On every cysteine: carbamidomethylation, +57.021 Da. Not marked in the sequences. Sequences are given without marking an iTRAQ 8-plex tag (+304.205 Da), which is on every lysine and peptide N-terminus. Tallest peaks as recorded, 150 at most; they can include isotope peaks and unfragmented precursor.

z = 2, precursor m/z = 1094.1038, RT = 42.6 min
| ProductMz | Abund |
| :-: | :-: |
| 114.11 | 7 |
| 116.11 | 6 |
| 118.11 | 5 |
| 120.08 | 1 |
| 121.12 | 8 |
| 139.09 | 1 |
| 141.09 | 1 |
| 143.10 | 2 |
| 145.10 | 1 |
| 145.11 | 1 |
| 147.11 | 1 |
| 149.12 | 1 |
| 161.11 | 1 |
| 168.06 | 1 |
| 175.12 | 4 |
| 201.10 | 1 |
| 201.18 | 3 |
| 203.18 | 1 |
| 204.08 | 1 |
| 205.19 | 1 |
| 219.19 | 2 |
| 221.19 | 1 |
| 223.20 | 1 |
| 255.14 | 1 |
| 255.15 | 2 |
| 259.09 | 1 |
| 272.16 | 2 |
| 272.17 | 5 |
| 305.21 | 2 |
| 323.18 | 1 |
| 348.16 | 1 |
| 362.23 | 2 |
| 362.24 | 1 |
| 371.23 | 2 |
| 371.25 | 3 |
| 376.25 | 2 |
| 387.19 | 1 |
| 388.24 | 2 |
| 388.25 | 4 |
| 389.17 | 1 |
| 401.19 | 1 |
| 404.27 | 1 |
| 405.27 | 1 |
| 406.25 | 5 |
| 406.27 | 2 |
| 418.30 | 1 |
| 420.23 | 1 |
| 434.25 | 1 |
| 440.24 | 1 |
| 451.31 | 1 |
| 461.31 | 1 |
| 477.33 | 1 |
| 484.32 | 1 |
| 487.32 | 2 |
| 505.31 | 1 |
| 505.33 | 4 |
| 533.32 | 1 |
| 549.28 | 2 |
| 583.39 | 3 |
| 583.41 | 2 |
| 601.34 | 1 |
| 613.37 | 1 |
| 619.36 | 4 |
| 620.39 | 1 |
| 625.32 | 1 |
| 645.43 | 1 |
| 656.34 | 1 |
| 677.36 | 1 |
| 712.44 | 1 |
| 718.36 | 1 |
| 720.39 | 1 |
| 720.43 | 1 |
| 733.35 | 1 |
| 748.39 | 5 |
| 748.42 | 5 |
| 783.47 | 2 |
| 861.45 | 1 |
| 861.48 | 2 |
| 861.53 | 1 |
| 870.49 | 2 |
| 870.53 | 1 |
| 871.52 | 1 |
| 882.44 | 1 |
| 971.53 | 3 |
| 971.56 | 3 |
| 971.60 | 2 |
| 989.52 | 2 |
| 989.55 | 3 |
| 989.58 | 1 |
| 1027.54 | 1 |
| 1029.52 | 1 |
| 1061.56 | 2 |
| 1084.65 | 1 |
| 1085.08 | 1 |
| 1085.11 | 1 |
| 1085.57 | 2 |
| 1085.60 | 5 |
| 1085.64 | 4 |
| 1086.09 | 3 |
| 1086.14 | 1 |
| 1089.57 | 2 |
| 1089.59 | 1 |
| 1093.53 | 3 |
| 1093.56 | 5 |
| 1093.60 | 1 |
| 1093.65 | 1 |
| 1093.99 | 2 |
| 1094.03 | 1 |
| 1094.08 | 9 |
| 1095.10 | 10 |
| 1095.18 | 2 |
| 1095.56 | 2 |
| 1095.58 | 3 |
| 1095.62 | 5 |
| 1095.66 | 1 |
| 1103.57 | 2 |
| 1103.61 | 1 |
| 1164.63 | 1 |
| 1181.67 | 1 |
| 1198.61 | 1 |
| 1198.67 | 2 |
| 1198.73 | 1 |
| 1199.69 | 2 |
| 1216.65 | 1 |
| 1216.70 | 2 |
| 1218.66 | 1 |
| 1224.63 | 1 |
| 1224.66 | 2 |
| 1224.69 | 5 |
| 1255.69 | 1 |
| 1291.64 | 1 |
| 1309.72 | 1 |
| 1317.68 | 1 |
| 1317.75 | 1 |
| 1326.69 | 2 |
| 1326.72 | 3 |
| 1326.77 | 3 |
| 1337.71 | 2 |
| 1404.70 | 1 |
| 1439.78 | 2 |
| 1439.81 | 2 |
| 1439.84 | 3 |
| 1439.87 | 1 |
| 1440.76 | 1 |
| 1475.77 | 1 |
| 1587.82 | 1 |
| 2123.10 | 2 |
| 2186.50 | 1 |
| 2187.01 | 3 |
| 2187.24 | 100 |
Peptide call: TVNELQNLTSAEVIVPR
Conf.: 0.90
Other possibilities: none in contention
Modified residues: only the fixed ones; Elemental formula: C88[13C]7H163N26[15N]O31; Precursor mass error: -12.9 ppm; Explained intensity: 25%; Bond coverage: 15 of 16; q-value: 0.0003; Organism: Felis catus; Order not fixed by the main ion series: T1-V2
Assignments:
m/z 114.11: reporter ion
m/z 116.11: reporter ion
m/z 118.11: reporter ion
m/z 121.12: reporter ion
m/z 175.12: y1+
m/z 272.17: y2+
m/z 305.21: tag ion
m/z 371.23: y3+
m/z 387.19: internal-SAEV
m/z 477.33: a2+
m/z 484.32: y4+
m/z 487.32: b2-H2O+
m/z 505.33: b2+
m/z 583.39: y5+
m/z 619.36: b3+
m/z 712.44: y6+
m/z 748.42: b4+
m/z 783.47: y7+
m/z 861.48: b5+
m/z 870.49: y8+
m/z 971.53: b6-H2O+
m/z 971.56: y9+
m/z 989.55: b6+
m/z 1084.65: y10+
m/z 1085.11: prec-H2O++
m/z 1085.57: b7-H2O+
m/z 1085.60: prec-NH3++
m/z 1103.61: b7+
m/z 1181.67: y11-NH3+
m/z 1198.67: y11+
m/z 1216.70: b8+
m/z 1309.72: y12-NH3+
m/z 1317.75: b9+
m/z 1326.72: y12+
m/z 1439.81: y13+
m/z 1475.77: b11+
m/z 1587.82: b12-NH3+

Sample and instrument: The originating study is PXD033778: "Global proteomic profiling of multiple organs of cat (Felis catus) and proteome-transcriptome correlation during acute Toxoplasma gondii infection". The sample comes from Felis catus. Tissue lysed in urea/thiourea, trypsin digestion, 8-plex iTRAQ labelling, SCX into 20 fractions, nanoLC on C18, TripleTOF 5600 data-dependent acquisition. The sample: time: 7 days post-infection. Digestion of the proteins employed trypsin. MS used: TripleTOF 5600.